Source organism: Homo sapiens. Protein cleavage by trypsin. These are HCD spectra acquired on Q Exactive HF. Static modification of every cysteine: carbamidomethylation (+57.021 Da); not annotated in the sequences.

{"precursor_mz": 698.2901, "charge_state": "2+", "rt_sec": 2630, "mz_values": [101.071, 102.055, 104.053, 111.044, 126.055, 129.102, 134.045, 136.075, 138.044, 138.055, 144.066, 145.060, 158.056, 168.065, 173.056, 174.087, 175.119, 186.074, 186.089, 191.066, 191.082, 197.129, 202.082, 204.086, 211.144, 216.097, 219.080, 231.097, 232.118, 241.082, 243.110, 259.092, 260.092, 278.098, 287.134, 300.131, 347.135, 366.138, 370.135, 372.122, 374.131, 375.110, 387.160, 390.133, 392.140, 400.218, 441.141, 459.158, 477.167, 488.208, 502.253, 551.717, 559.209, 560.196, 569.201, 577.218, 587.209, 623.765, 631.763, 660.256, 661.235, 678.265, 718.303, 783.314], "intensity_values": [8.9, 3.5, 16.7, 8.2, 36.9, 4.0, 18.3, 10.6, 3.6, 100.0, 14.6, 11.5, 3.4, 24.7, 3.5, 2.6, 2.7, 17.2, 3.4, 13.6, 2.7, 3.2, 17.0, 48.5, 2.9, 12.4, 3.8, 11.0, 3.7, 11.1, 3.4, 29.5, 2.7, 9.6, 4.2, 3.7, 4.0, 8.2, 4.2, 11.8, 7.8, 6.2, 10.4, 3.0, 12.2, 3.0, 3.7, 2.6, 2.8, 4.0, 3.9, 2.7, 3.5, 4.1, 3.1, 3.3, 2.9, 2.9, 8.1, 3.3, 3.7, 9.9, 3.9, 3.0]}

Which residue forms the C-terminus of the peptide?
Aspartate [D].

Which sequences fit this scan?
EEMSQLTGQNSGD
How sure: very strong
Other candidates: none in contention

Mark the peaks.
m/z 134.05: y1
m/z 191.07: y2
m/z 278.10: y3
m/z 392.14: y4
m/z 577.22: y6
m/z 678.27: y7
m/z 259.09: b2
m/z 390.13: b3
m/z 477.17: b4
m/z 718.30: b6
m/z 173.06: y2-H2O
m/z 260.09: y3-H2O
m/z 374.13: y4-H2O
m/z 375.11: y4-NH3
m/z 559.21: y6-H2O
m/z 560.20: y6-NH3
m/z 660.26: y7-H2O
m/z 661.24: y7-NH3
m/z 241.08: b2-H2O
m/z 372.12: b3-H2O
m/z 459.16: b4-H2O
m/z 587.21: b5-H2O
m/z 102.06: a1
m/z 231.10: a2
m/z 287.13: internal-TGQ
m/z 300.13: internal-GQN
m/z 347.14: internal-MSQ
m/z 387.16: internal-GQNS
m/z 400.22: internal-QLTG
m/z 101.07: Imm-Q
m/z 104.05: Imm-M